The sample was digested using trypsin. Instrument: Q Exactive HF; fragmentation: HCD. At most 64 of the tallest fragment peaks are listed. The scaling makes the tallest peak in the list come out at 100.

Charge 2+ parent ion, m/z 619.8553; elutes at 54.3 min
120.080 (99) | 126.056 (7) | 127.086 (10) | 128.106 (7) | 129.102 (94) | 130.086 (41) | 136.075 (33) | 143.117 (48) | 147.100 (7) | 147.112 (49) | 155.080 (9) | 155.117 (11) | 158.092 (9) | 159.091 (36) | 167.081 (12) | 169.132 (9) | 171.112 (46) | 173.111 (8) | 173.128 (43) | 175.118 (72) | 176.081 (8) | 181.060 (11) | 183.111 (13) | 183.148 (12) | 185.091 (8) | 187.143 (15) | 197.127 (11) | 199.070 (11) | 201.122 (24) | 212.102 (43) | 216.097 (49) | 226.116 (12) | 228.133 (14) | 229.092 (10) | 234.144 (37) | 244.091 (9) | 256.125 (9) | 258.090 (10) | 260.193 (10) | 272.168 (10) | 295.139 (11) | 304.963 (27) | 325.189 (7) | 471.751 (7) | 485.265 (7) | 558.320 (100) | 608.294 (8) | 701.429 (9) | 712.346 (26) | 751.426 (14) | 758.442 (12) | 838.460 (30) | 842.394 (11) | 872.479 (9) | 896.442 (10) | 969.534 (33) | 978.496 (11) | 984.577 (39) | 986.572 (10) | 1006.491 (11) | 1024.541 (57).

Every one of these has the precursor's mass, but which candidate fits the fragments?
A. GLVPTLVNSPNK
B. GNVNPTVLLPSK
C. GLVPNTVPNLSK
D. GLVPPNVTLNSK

C, namely GLVPNTVPNLSK.

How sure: 0.99
Peak identities: 129.102 -> y_1-H2O, 130.086 -> y_1-NH3, 143.117 -> a_2, 147.112 -> y_1, 171.112 -> b_2, 234.144 -> y_2, 485.265 -> y_9²⁺, 558.320 -> y_5, 758.442 -> y_7, 872.479 -> y_8, 969.534 -> y_9